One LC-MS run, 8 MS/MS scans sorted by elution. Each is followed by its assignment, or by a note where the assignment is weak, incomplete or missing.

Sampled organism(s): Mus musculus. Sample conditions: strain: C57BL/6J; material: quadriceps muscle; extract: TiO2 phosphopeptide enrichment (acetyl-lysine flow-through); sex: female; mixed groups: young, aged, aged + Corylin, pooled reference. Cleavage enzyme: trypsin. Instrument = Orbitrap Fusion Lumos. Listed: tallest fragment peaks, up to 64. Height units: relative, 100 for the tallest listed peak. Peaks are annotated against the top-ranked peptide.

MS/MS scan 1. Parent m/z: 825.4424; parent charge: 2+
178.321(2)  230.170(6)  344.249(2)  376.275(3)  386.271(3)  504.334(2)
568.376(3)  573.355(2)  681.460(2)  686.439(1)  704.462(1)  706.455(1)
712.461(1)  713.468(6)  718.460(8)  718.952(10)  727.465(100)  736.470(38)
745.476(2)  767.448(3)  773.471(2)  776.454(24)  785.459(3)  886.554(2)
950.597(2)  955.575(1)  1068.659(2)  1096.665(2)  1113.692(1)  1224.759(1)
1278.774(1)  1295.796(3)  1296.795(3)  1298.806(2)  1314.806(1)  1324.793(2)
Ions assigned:
m/z 376.275: y1 +K(tmt)
m/z 504.334: y2 +Q
m/z 386.271: b1 +(tmt)-R
m/z 573.355: y3-H3PO4
m/z 686.439: y4-H3PO4
m/z 773.471: y5-H3PO4
m/z 886.554: y6-H3PO4
m/z 568.376: b3-H3PO4
m/z 681.460: b4-H3PO4
m/z 776.454: precursor-H3PO4(2+)
m/z 230.170: intact tag
What it could be:
  (tmt)-RLS(ph)LSLS(ph)QK(tmt) [0.60]
  (tmt)-RLS(ph)LS(ph)LSQK(tmt) [0.35]

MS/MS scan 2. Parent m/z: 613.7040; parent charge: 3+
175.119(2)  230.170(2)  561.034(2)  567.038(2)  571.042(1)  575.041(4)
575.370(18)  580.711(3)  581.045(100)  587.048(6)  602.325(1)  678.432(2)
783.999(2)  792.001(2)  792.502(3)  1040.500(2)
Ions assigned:
m/z 175.119: y1 +R
m/z 678.432: y10-H3PO4(2+)
m/z 783.999: b10-H3PO4(2+)
m/z 581.045: precursor-H3PO4(3+)
m/z 230.170: intact tag
What it could be:
  (tmt)-RLSLSLS(ph)QK(tmt)LR [0.30]
  (tmt)-RLSLS(ph)LSQK(tmt)LR [0.20]
  (tmt)-RLS(ph)LSLSQK(tmt)LR [0.10]

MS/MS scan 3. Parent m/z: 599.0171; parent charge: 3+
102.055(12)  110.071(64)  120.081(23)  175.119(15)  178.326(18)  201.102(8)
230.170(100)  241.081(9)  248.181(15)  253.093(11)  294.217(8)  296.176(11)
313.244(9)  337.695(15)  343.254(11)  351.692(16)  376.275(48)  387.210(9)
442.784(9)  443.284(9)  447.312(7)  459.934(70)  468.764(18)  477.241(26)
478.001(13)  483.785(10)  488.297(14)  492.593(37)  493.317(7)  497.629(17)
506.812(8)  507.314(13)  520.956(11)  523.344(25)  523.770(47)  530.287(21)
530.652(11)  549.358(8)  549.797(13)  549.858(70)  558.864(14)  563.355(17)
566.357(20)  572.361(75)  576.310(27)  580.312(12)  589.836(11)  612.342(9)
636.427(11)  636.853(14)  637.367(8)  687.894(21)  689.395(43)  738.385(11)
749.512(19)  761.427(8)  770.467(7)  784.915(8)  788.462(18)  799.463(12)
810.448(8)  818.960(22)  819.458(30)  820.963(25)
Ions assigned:
m/z 376.275: y1 +K(tmt)
m/z 523.344: y2 +F
m/z 636.427: y3 +L
m/z 749.512: y4 +L
m/z 294.217: b1(2+) +(tmt)-K(tmt)
m/z 523.770: b4(2+) +TY(ph)D
m/z 580.312: b5(2+) +L
m/z 636.853: b6(2+) +L
m/z 566.357: precursor-H3PO4(3+)
m/z 120.081: imm F
m/z 230.170: intact tag
What it could be:
  (tmt)-K(tmt)TY(ph)DLLFK(tmt) [0.98]
Formula: C74[13C]12H139N13[15N]3O22P
Cleavages seen: 5 of 7

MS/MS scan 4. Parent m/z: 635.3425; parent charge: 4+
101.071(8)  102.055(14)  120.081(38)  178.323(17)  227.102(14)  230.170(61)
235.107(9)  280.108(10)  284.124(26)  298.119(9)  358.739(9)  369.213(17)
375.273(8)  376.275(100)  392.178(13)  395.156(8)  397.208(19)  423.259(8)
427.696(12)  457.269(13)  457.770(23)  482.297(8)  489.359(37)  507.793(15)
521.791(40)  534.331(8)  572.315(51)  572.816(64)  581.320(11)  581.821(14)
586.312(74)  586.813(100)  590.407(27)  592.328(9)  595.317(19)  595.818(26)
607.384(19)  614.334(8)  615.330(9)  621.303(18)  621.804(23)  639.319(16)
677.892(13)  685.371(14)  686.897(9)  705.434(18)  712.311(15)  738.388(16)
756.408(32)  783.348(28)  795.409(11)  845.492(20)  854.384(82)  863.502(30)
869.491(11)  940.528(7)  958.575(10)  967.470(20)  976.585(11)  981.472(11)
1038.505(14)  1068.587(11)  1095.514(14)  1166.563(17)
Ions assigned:
m/z 376.275: y1 +K(tmt)
m/z 489.359: y2 +L
m/z 590.407: y3 +T
m/z 705.434: y4 +D
m/z 863.502: y6 +GT
m/z 976.585: y7 +L
m/z 686.897: y11(2+)
m/z 712.311: b4
m/z 783.348: b5 +A
m/z 854.384: b6 +A
m/z 967.470: b7 +L
m/z 1038.505: b8 +A
m/z 1166.563: b9 +Q
m/z 845.492: y6-H2O
m/z 958.575: y7-H2O
m/z 677.892: y11-H2O(2+)
m/z 614.334: b4-H3PO4
m/z 685.371: b5-H3PO4
m/z 756.408: b6-H3PO4
m/z 869.491: b7-H3PO4
m/z 940.528: b8-H3PO4
m/z 1068.587: b9-H3PO4
m/z 284.124: PEG internal
m/z 397.208: PEGL internal
m/z 101.071: imm Q
m/z 102.055: imm E
m/z 230.170: intact tag
What it could be:
  (tmt)-SVS(ph)EAALAQPEGLLGTDTLK(tmt) [0.85]
  (tmt)-S(ph)VSEAALAQPEGLLGTDTLK(tmt) [0.15]
Formula: C102[13C]8H187N24[15N]2O39P
Cleavages seen: 12 of 19

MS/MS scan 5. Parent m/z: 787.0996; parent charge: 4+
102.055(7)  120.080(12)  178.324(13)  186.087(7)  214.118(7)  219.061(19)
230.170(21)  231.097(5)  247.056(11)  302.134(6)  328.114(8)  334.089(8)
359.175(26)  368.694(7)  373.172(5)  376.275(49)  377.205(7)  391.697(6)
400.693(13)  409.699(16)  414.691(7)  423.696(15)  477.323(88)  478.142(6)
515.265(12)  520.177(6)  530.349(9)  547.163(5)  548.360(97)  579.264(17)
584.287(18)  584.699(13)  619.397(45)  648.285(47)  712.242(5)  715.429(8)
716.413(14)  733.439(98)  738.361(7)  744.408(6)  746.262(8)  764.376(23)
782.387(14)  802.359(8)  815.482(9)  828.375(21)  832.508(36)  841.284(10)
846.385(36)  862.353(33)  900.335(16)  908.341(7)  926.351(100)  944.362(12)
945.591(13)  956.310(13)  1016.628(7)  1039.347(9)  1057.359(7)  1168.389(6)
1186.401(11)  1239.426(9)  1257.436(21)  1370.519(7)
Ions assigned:
m/z 376.275: y1 +K(tmt)
m/z 477.323: y2 +T
m/z 548.360: y3 +A
m/z 619.397: y4 +A
m/z 733.439: y5 +N
m/z 832.508: y6 +V
m/z 945.591: y7 +L
m/z 1016.628: y8 +A
m/z 377.205: b1 +(tmt)-M(ox)
m/z 579.264: b3 +SD
m/z 746.262: b4 +S(ph)
m/z 944.362: b6 +PT
m/z 530.349: y3-H2O
m/z 715.429: y5-H2O
m/z 716.413: y5-NH3
m/z 815.482: y6-NH3
m/z 515.265: b3-CH4SO
m/z 648.285: b4-H3PO4
m/z 846.385: b6-H3PO4
m/z 926.351: b6-H2O
m/z 186.087: NA internal
m/z 214.118: VN internal
m/z 219.061: PC(mmts)-CO internal
m/z 231.097: TE internal
m/z 247.056: PC(mmts) internal
m/z 302.134: TEA internal
m/z 334.089: PC(mmts)S internal
m/z 478.142: PC(mmts)SGS internal
m/z 102.055: imm E
m/z 120.080: imm F
m/z 230.170: intact tag
What it could be:
  (tmt)-M(ox)SDS(ph)PTPC(mmts)SGSSFEDTEALVNAATK(tmt) [0.98]
Formula: C121[13C]8H208N29[15N]2O51PS3
Cleavages seen: 12 of 24
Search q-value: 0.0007

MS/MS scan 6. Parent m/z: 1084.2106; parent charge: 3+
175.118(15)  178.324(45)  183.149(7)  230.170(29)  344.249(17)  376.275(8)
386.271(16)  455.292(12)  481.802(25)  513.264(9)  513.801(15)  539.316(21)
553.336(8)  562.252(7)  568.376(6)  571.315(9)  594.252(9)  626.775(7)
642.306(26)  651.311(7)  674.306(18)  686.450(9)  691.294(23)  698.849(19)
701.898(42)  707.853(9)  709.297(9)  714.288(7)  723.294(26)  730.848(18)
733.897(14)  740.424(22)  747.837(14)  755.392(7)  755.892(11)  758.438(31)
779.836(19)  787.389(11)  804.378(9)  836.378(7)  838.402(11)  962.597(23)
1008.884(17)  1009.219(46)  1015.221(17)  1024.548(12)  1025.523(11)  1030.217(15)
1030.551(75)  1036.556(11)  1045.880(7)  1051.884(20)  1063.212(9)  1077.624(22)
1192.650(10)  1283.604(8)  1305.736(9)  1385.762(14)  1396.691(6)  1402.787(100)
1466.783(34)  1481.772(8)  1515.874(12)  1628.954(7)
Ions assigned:
m/z 175.118: y1 +R
m/z 513.801: y6(2+)
m/z 571.315: y7(2+) +D
m/z 1466.783: y10 +PID
m/z 733.897: y10(2+)
m/z 386.271: b1 +(tmt)-R
m/z 838.402: b5
m/z 594.252: b8(2+) +M(ox)SD
m/z 723.294: b10(2+) +EE
m/z 779.836: b11(2+) +L
m/z 836.378: b12(2+) +L
m/z 686.450: y4-CH4SO
m/z 962.597: y6-CH4SO
m/z 481.802: y6-CH4SO(2+)
m/z 1077.624: y7-CH4SO
m/z 539.316: y7-CH4SO(2+)
m/z 1192.650: y8-CH4SO
m/z 1305.736: y9-CH4SO
m/z 1402.787: y10-CH4SO
m/z 701.898: y10-CH4SO(2+)
m/z 1515.874: y11-CH4SO
m/z 1628.954: y12-CH4SO
m/z 455.292: b2-H3PO4
m/z 568.376: b3-H3PO4
m/z 740.424: b5-H3PO4
m/z 674.306: b10-H3PO4(2+)
m/z 714.288: b10-H2O(2+)
m/z 730.848: b11-H3PO4(2+)
m/z 787.389: b12-H3PO4(2+)
m/z 230.170: intact tag
What it could be:
  (tmt)-RS(ph)LGDM(ox)SDEELLLPIDDYLAM(ox)K(tmt)R [0.85]
  (tmt)-RSLGDM(ox)S(ph)DEELLLPIDDYLAM(ox)K(tmt)R [0.10]
Formula: C131[13C]8H231N32[15N]2O48PS2
Cleavages seen: 10 of 22

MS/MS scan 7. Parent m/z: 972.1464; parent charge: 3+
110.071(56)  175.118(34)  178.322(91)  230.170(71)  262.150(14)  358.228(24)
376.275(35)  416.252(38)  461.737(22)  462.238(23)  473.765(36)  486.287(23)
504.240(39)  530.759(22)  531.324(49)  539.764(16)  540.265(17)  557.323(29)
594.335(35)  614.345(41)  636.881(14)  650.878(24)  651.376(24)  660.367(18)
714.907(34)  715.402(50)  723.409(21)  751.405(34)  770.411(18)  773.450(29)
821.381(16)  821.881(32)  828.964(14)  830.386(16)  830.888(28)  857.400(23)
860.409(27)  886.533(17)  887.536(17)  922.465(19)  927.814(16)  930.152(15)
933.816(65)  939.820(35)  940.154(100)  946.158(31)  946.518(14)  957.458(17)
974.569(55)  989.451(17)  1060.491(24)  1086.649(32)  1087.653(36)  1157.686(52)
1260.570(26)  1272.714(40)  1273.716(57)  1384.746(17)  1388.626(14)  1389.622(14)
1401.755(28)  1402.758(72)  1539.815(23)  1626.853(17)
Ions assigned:
m/z 175.118: y1 +R
m/z 262.150: y2 +S
m/z 531.324: y5 +GLV
m/z 660.367: y6 +E
m/z 773.450: y7 +L
m/z 886.533: y8 +L
m/z 1086.649: y10 +LS
m/z 1157.686: y11 +A
m/z 1272.714: y12 +D
m/z 1401.755: y13 +E
m/z 358.228: b1 +(tmt)-Q
m/z 486.287: b3 +GA
m/z 557.323: b4 +A
m/z 614.345: b5 +G
m/z 751.405: b6 +H
m/z 922.465: b9 +GGG
m/z 461.737: b9(2+)
m/z 539.764: b11-H3PO4(2+)
m/z 830.386: b16-H3PO4(2+)
m/z 723.409: a6
m/z 110.071: imm H
m/z 230.170: intact tag
m/z 462.238: b9(2+) M+1
m/z 540.265: b11-H3PO4(2+) M+1
m/z 830.888: b16-H3PO4(2+) M+1
m/z 887.536: y8 M+1
m/z 1087.653: y10 M+1
m/z 1273.716: y12 M+1
What it could be:
  (tmt)-QGAAGHGGGSS(ph)LSHEDALSLLEGLVSR [0.60]
  (tmt)-QGAAGHGGGS(ph)SLSHEDALSLLEGLVSR [0.25]
  (tmt)-QGAAGHGGGSSLS(ph)HEDALSLLEGLVSR [0.10]

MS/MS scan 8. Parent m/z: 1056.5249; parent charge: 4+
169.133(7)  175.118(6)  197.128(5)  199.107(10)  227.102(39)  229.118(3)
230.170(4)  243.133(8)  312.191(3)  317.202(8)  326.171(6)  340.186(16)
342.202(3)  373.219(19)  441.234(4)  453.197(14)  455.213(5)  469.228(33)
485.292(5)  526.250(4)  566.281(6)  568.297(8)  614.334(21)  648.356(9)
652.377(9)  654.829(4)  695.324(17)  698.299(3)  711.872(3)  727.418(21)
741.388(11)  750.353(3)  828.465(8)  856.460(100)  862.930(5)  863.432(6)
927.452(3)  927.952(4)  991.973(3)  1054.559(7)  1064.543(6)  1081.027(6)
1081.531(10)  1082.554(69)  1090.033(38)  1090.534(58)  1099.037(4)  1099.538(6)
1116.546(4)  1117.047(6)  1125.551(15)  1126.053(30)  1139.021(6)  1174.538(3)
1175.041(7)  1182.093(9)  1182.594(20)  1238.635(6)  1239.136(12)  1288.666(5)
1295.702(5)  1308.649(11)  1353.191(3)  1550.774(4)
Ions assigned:
m/z 175.118: y1 +R
m/z 373.219: y3 +PT
m/z 750.353: y6 +PLS(ph)
m/z 1139.021: y21(2+)
m/z 1174.538: y22(2+) +A
m/z 317.202: b1 +(tmt)-S
m/z 485.292: b3 +PA
m/z 614.334: b4 +E
m/z 727.418: b5 +L
m/z 856.460: b6 +E
m/z 1082.554: b8 +PE
m/z 1308.649: b10 +PE
m/z 1550.774: b12 +LE
m/z 652.377: y6-H3PO4
m/z 1295.702: y12-H3PO4
m/z 648.356: y12-H3PO4(2+)
m/z 741.388: y14-H3PO4(2+)
m/z 862.930: y17-H3PO4(2+)
m/z 927.452: y18-H3PO4(2+)
m/z 991.973: y19-H3PO4(2+)
m/z 1090.033: y21-H3PO4(2+)
m/z 1125.551: y22-H3PO4(2+)
m/z 1182.093: y23-H3PO4(2+)
m/z 1238.635: y24-H3PO4(2+)
m/z 1064.543: b8-H2O
m/z 828.465: a6
m/z 1054.559: a8
m/z 169.133: PV-CO internal
m/z 197.128: PV internal
m/z 199.107: PT internal
m/z 227.102: EP internal
m/z 229.118: EV internal
m/z 243.133: EL internal
m/z 326.171: PVE internal
m/z 340.186: LEP internal
m/z 342.202: LEV internal
m/z 453.197: EPEP internal
m/z 455.213: PVEE internal
m/z 469.228: ELEP internal
m/z 526.250: PVEEA internal
m/z 566.281: PEPEL internal
m/z 568.297: PELEV internal
m/z 695.324: PEPELE internal
m/z 230.170: intact tag
m/z 863.432: y17-H3PO4(2+) M+1
m/z 927.952: y18-H3PO4(2+) M+1
m/z 1090.534: y21-H3PO4(2+) M+1
m/z 1126.053: y22-H3PO4(2+) M+1
m/z 1175.041: y22(2+) M+1
m/z 1182.594: y23-H3PO4(2+) M+1
m/z 1239.136: y24-H3PO4(2+) M+1
What it could be:
  (tmt)-SPAELEPEPELEVLLAPVEEAGDADEGTVTRPLS(ph)PTR [0.98]
Formula: C177[13C]4H294N44[15N]O68P
Cleavages seen: 13 of 36
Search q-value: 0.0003